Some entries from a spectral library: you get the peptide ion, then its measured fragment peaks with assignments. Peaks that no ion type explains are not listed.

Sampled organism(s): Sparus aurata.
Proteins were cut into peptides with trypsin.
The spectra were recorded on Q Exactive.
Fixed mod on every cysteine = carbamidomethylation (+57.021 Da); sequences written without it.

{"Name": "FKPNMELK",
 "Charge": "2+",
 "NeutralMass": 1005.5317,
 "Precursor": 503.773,
 "peaks": [[70.066,0.20,"imm(P)"],[84.045,0.07,"imm(E-H2O)"],[84.081,0.21,"imm(K-NH3)"],[86.097,0.37,"imm(L/I)"],[102.055,0.06,"imm(E)"],[104.053,0.06,"imm(M)"],[120.080,0.13,"imm(F)"],[129.102,1.00,"y1-H2O"],[130.086,0.07,"y1-NH3"],[147.112,0.14,"y1"],[260.196,0.07,"y2"],[276.169,0.05,"b2"],[343.142,0.03,"internal PNM"],[366.191,0.02,"y6(2+)"],[430.237,0.02,"y7(2+)"],[472.184,0.08,"internal PNME"],[585.267,0.03,"internal PNMEL"],[731.371,0.23,"y6"]]}
Confidence in the match: 95%

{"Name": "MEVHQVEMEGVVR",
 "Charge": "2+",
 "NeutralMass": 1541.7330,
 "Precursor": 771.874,
 "peaks": [[110.071,0.93,"imm(H)"],[175.118,0.33,"y1"],[209.139,0.12,"internal VH-CO"],[233.094,0.18,"a2"],[237.134,0.22,"internal VH"],[261.089,0.47,"b2"],[266.124,0.31,"internal HQ"],[365.192,0.14,"internal VHQ"],[430.276,0.23,"y4"],[469.221,0.23,"a4"],[497.216,0.31,"b4"],[592.295,0.79,"y10(2+)"],[625.273,0.31,"b5"],[641.830,0.19,"y11(2+)"],[690.357,0.24,"y6"],[724.341,0.12,"b6"],[763.359,0.13,"precursor-NH3(2+)"],[819.400,0.54,"y7"],[918.468,1.00,"y8"],[1028.521,0.15,"y9-H2O"],[1029.506,0.23,"y9-NH3"],[1046.526,0.99,"y9"],[1183.585,0.33,"y10"]]}
Confidence in the match: 99%

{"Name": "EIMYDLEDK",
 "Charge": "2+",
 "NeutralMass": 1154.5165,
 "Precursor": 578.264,
 "peaks": [[84.045,0.22,"imm(E-H2O)"],[84.081,0.20,"imm(K-NH3)"],[86.097,1.00,"imm(L/I)"],[102.055,0.29,"a1"],[104.053,0.87,"imm(M)"],[129.102,0.32,"y1-H2O"],[130.086,0.13,"y1-NH3"],[136.075,0.49,"imm(Y)"],[147.112,0.24,"y1"],[215.138,0.81,"a2"],[243.133,0.21,"b2"],[262.139,0.29,"y2"],[373.170,0.15,"y3-H2O"],[391.181,0.10,"y3"],[410.136,0.15,"internal MYD"],[504.264,0.20,"y4"],[619.290,0.33,"y5"],[782.352,0.38,"y6"],[913.392,0.28,"y7"]]}
Confidence in the match: 99%

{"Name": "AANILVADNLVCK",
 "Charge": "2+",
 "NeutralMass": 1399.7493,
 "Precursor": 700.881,
 "peaks": [[129.102,0.50,"y1-H2O"],[147.113,0.37,"y1"],[257.124,0.83,"b3"],[307.142,0.65,"y2"],[342.211,0.68,"a4"],[370.207,0.65,"b4"],[819.398,1.00,"y7"],[918.468,0.56,"y8"],[1031.551,0.62,"y9"]]}
Confidence in the match: 99%